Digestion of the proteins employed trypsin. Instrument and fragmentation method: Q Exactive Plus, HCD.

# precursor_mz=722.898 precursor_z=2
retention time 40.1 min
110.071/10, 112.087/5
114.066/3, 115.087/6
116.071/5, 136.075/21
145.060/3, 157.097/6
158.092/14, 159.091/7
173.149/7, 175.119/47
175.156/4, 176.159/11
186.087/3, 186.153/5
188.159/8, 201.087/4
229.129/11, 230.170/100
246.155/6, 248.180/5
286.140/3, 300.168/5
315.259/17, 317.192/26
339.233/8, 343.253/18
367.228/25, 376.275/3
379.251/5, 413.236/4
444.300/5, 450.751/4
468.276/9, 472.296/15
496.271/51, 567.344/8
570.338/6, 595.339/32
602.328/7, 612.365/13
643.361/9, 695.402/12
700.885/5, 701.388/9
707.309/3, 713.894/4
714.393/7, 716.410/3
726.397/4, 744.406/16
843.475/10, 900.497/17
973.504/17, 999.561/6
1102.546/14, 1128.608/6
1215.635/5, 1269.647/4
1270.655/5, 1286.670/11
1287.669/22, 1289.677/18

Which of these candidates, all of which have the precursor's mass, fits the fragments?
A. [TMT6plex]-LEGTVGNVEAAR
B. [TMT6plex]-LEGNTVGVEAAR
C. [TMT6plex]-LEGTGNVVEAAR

B

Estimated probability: 0.99
Peak assignments: Imm-R-NH3 112.087; y1-NH3 158.092; y1 175.119; y2-NH3 229.129; cleaved tag 230.170; y2 246.155; internal-GVE 286.140; y3-NH3 300.168; a1 315.259; y3 317.192; b1 343.253; a2 444.300; b2 472.296; y6 602.328; b4 643.361; y7 701.388; p-H2O++ 713.894; p-NH3++ 714.393; a5 716.410; b5-H2O 726.397; b5 744.406; b6 843.475; b7 900.497; y10 973.504; b8 999.561; y11 1102.546; b9 1128.608